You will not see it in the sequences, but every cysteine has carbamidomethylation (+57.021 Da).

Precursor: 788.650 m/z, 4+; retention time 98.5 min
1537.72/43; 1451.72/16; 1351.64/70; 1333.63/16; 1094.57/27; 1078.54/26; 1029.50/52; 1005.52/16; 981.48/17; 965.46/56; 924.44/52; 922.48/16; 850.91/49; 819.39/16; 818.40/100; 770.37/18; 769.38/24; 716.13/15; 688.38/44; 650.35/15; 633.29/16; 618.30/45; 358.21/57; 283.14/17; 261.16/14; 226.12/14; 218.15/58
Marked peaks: 218.15 is y2 +AK, 633.29 is y6, 818.40 is y8 +GK, 965.46 is y9 +F, 1078.54 is y10 +L, 1351.64 is y13 +GDT, 1537.72 is y15 +SV, 769.38 is y15^2, 850.91 is y16^2 +Y, 924.44 is y17^2 +F, 1029.50 is y19^2 +PL, 688.38 is b6, 922.48 is b8 +YA, 1094.57 is b10 +TA, 1333.63 is y13-18, 1005.52 is b9-18, 261.16 is internal LF, 358.21 is internal PLF
What it could be:
1. FKQVNAYATAPLFYSVGDTLFGKNGEDAK: strong
Mods: none
Calculated mass: 3150.5662 Da
Bonds covered: 12 of 28
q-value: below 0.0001
From protein: Maltose/maltodextrin ABC transporter, sugar-binding protein MalX (malX, Q8DT28)
Organism: Streptococcus mutans
Residues the ladder does not order: F1-A6, Y7-A8, T9-A10, P11-L12, S15-V16, G17-T19, G22-K23, N24-D27, A28-K29

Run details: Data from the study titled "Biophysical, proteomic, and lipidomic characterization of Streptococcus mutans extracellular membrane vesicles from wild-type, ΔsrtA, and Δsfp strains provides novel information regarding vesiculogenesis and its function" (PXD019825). The sample was taken from Streptococcus mutans serotype C. The sample was digested using trypsin. Which instrument? Q Exactive HF.